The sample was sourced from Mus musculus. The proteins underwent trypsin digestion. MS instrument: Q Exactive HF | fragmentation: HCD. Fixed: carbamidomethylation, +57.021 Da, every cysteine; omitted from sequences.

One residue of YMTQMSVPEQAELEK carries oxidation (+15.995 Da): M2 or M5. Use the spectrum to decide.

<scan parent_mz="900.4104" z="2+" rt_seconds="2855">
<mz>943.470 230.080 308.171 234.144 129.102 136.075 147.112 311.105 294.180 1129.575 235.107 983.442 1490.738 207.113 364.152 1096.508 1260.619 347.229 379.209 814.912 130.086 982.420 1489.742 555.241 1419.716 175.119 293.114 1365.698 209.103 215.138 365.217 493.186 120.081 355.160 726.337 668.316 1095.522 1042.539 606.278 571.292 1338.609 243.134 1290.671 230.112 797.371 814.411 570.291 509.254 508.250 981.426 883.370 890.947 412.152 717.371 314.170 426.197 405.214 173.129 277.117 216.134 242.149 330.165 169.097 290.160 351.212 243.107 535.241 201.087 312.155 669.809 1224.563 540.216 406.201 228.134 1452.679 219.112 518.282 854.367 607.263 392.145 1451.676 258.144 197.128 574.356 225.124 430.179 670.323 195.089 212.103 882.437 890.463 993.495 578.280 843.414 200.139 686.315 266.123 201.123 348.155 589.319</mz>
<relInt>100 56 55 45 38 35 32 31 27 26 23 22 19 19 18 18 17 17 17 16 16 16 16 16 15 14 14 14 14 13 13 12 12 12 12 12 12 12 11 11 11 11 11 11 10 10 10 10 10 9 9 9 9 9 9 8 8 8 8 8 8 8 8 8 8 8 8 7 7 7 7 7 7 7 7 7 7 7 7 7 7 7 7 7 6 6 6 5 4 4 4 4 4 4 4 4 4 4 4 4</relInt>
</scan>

The signal assigned to b2 at 311.105, y11 at 1260.619 and y13 at 1489.742 is compatible with M2 and not with M5. With the modification at M2, the peptide reads YM(ox)TQMSVPEQAELEK.

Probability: 99%
Assignments:
y8 943.470
y1-18 129.102
Y immonium 136.075
y1 147.112
b2 311.105
y10 1129.575
y13 M+1 1490.738
y11 1260.619
y1-17 130.086
y13 1489.742
int(PEQAE) 555.241
int(PEQ) 355.160
y9 1042.539
b3 412.152
y6 717.371
int(AEL) 314.170
int(PEQA) 426.197
b4 540.216
y4 518.282
y2-18 258.144
y12-17^2+ 686.315
b3-64 348.155
y5 589.319